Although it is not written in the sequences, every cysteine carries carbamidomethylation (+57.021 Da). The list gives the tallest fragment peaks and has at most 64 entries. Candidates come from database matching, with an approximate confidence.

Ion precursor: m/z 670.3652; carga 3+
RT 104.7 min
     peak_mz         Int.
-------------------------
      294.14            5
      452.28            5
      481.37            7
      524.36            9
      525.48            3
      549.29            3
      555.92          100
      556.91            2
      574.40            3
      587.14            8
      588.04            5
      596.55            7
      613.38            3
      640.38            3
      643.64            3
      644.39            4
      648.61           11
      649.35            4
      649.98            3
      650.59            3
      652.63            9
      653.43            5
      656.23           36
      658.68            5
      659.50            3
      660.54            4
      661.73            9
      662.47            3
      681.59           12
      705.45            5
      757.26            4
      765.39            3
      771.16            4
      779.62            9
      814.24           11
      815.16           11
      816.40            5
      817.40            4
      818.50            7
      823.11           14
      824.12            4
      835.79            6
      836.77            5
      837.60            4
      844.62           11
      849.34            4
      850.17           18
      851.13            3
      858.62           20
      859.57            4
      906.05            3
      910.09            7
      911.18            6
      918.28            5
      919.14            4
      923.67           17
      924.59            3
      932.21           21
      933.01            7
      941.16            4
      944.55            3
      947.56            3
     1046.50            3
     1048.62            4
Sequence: [Carbamyl]-RIRSYLETELGPVSAFK
Match probability: 65%
Observed mass: 2008.074 Da
Identified fragments: 294.14: y(2), 648.61: y(6), 705.45: y(7), 818.50: y(8), 947.56: y(9), 1048.62: y(10), 652.63: b(10)(2+), 681.59: b(11)(2+), 779.62: b(13)(2+), 823.11: b(14)(2+), 858.62: b(15)(2+), 932.21: b(16)(2+), 944.55: b(7)-NH3, 814.24: b(14)-H2O(2+)

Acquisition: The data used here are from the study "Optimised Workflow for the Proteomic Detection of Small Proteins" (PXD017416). Material from Bacillus subtilis subsp. subtilis str. 168 was analysed. Peptides were generated by digestion with trypsin. Peptide fragmentation: CID. Expect fragment mass errors of up to 0.5 m/z.